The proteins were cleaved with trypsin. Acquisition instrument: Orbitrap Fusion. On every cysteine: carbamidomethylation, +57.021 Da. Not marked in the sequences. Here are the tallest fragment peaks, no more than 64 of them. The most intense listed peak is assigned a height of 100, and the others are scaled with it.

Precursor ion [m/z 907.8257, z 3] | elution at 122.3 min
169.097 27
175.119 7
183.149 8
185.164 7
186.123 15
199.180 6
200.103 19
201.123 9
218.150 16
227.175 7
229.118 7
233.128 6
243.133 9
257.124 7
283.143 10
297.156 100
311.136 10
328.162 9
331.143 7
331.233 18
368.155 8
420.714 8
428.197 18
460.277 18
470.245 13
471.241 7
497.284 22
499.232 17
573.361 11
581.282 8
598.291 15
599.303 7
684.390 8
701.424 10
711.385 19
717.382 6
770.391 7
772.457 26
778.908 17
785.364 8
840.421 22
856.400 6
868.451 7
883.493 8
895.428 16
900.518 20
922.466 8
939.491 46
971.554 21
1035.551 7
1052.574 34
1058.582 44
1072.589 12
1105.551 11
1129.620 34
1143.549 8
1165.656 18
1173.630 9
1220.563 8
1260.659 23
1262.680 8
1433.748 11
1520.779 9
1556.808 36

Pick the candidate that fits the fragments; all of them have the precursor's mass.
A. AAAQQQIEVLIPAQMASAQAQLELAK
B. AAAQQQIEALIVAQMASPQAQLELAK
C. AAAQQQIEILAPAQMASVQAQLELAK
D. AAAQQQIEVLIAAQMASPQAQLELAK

A, i.e. AAAQQQIEVLIPAQMASAQAQLELAK. Matching the b and y ions to the spectrum gives 19 for A, 11 for B, 12 for C and 16 for D.

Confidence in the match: firm
Peak identities: 169.097: int(PA), 186.123: a3, 199.180: int(LI-CO), 200.103: int(AQ), 201.123: y2-NH3, 218.150: y2, 227.175: int(LI), 229.118: int(EV), 243.133: int(IE), 257.124: int(QQ), 297.156: int(PAQ), 328.162: int(AQQ), 331.143: int(AQM), 331.233: y3, 428.197: int(PAQM), 460.277: y4, 499.232: int(PAQMA), 573.361: y5, 598.291: b6, 684.390: y6-NH3, 701.424: y6, 711.385: b7, 770.391: y15-NH3++, 772.457: y7, 778.908: y15++, 840.421: b8, 883.493: y8-NH3, 900.518: y8, 922.466: b9-NH3, 939.491: b9, 971.554: y9, 1035.551: b10-NH3, 1052.574: b10, 1058.582: y10, 1129.620: y11, 1165.656: b11, 1260.659: y12, 1556.808: y15
Another precursor seems to contribute: FYDLNKNPIVSPYTGEIVELDLGK (3+, m/z 908.81): 895.428: b7, 1072.589: y10, 1173.630: y11, 1433.748: y13, 1520.779: y14